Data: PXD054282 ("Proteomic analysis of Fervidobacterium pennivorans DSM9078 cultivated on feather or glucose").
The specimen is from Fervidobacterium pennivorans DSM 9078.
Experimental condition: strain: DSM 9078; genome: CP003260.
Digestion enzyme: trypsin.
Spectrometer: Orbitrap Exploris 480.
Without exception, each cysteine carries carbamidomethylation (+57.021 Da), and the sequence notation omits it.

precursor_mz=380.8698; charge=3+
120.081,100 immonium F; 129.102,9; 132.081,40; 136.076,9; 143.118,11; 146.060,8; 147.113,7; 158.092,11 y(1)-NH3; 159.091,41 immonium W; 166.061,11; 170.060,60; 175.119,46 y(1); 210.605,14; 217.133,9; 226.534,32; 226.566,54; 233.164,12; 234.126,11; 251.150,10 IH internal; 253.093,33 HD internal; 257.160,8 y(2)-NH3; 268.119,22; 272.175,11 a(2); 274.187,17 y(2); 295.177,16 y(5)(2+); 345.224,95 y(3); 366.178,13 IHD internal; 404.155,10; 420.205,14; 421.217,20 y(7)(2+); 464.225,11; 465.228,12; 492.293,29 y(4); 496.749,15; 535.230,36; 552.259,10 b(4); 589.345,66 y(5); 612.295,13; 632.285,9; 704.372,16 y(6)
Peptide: WIHDPFAVR (confidence 99%)
Calculated mass: 1139.5876 Da | Explained intensity: 56% | Cleavages seen: 7 of 8 | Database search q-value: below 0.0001 | Protein's organism: Fervidobacterium pennivorans | Measured neutral mass: 1139.588 Da | Peptide ends: one end was not made by the enzyme